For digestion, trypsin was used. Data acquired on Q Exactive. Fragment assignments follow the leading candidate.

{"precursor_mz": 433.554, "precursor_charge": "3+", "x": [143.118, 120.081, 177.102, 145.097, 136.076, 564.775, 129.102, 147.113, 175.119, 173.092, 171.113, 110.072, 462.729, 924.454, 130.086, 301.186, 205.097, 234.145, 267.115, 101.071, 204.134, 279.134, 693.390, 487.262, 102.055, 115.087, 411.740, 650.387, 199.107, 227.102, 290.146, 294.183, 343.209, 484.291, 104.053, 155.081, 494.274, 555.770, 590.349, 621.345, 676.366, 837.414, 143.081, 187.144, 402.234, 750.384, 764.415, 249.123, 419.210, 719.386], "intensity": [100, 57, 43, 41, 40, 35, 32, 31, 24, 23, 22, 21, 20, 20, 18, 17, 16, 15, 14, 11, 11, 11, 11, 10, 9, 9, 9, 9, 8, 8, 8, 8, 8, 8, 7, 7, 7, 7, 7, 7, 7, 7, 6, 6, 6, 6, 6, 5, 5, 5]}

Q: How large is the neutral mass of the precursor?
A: That works out to 1297.640 Da: (m/z − 1.00728) × 3.

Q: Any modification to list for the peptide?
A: No, none.

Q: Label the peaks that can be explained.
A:
m/z 147.113: y1
m/z 234.145: y2
m/z 484.291: y4
m/z 621.345: y5
m/z 750.384: y6
m/z 837.414: y7
m/z 419.210: y7(2+)
m/z 924.454: y8
m/z 462.729: y8(2+)
m/z 564.775: y10(2+)
m/z 171.113: b2
m/z 129.102: y1-H2O
m/z 130.086: y1-NH3
m/z 555.770: y10-H2O(2+)
m/z 143.118: a2
m/z 177.102: internal GF-CO
m/z 205.097: internal GF
m/z 102.055: immonium E
m/z 110.072: immonium H
m/z 120.081: immonium F

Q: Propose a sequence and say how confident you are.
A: GLGFSSEHHLSK
Est. probability: 0.99

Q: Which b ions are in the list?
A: b2.

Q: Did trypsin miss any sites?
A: No site was missed.

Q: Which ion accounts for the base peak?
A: The m/z 143.118 peak is a2, meaning the first 2 residues (GL), charge 1+, minus CO.

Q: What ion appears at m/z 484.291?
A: m/z 484.291 corresponds to y4, i.e. the last 4 residues (HLSK), charge 1+.